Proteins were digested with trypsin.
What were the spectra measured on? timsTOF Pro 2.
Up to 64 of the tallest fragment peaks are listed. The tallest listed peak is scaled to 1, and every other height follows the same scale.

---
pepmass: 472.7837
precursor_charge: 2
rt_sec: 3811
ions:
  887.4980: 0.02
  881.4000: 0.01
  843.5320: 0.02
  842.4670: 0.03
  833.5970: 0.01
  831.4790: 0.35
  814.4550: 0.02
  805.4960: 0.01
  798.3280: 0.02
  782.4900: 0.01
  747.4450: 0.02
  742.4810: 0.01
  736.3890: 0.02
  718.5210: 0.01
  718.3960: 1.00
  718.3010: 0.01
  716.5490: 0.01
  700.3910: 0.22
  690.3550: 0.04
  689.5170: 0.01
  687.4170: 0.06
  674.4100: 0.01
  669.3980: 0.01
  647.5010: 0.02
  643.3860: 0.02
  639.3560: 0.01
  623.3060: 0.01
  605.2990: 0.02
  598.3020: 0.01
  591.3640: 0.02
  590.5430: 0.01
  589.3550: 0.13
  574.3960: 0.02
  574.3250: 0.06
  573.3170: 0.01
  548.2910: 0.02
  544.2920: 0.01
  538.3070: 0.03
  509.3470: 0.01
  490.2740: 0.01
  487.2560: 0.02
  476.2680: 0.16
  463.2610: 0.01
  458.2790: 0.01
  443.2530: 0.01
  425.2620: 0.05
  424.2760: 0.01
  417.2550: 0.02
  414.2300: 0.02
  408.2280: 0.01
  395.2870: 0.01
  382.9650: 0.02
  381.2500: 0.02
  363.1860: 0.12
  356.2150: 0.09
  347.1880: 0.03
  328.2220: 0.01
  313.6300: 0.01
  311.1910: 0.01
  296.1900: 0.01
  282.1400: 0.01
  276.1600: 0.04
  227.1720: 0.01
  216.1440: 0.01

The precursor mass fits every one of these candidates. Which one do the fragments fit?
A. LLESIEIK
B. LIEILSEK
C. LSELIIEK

B fits best.

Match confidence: near certain, 99%
Peak identities:
  227.1720 b2
  276.1600 y2
  328.2220 a3
  356.2150 b3
  363.1860 y3
  476.2680 y4
  589.3550 y5
  700.3910 y6-H2O
  718.3960 y6
  814.4550 y7-NH3
  831.4790 y7